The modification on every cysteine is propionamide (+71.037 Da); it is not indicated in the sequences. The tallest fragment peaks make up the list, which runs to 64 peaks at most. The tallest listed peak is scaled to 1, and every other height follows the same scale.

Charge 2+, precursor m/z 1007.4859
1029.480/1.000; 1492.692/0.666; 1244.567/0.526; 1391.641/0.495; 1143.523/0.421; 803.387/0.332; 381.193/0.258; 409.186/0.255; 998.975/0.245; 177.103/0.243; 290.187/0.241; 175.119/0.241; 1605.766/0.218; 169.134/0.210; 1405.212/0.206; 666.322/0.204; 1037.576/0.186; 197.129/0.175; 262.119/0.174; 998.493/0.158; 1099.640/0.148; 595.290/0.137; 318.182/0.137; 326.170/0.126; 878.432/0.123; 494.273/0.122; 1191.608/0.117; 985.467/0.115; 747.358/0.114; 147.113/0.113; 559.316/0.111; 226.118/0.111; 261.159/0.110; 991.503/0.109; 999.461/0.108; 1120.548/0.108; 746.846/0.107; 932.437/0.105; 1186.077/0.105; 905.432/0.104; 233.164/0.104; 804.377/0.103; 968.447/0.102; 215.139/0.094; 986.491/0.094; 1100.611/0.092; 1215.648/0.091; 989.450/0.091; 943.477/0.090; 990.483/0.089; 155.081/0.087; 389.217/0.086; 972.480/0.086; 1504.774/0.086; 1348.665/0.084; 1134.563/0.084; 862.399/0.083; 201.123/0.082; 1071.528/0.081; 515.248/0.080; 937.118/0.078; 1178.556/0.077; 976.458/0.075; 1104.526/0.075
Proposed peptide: GFGFITFTNPEHASVAM(+31.99)R (0.85)
Modified residues: dioxidation on M17
Precursor error: +7.8 ppm
Matched intensity: 61%
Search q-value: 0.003
Protein's organism: Homo sapiens
Neutral mass: 2012.957 Da
Residues the ladder does not order: G1-F2, S14-V15, A16-M17
Fragment matches:
mz,ion
175.119,y1
177.103,a2
197.129,int IT-H2O
215.139,int IT
233.164,int FI-CO
261.159,int FI
262.119,b3
318.182,int GFI
381.193,a4
409.186,b4
515.248,y9²⁺
595.290,y5
666.322,y6
746.846,y13²⁺
803.387,y7
905.432,y16²⁺
932.437,y8
968.447,b9-NH3
985.467,b9
998.975,precursor-NH3²⁺
1029.480,y9
1143.523,y10
1244.567,y11
1391.641,y12
1492.692,y13
1605.766,b15

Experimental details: Organism(s): Homo sapiens. Sample conditions: material: anti-Flag immunoprecipitate from whole-cell lysate; extract: Flag affinity pull-down, SDS-PAGE gel bands. Cleaved with trypsin. Mass spectrometer: Q Exactive HF. Fragmentation method: HCD.